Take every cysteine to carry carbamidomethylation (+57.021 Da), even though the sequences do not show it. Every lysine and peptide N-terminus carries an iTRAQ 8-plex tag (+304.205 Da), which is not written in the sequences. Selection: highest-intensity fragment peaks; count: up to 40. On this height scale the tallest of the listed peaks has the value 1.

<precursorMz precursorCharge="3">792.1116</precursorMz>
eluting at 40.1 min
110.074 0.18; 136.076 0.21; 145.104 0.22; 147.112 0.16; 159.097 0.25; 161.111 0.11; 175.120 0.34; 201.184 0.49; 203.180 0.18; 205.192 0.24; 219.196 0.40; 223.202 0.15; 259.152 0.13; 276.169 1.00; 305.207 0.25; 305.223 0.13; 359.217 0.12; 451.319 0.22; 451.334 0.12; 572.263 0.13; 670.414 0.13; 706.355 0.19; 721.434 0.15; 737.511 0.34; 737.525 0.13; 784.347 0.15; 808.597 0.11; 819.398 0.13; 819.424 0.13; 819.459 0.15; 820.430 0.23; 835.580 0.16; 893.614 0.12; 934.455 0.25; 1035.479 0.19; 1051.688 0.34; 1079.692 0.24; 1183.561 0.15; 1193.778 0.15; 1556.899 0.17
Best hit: KVGWIFTDLVSEDTR (confidence 99%)
Calculated mass: 2373.3154 Da
Intensity explained: 37%
Backbone bonds with an ion: 9 of 14
Species: Felis catus
Stretches of unproven order: V2-G3, I5-F6, V10-D13
Peak assignments: 175.12 -> y1, 276.17 -> y2, 706.36 -> y6, 819.42 -> y7, 934.46 -> y8, 737.51 -> b1, 893.61 -> b3, 1079.69 -> b4, 670.41 -> b6²⁺, 808.60 -> a2, 1051.69 -> a4

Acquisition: The sample was prepared from Felis catus. Recorded for this sample: time: 7 days post-infection. The protease here was trypsin. The instrument in this experiment was TripleTOF 5600.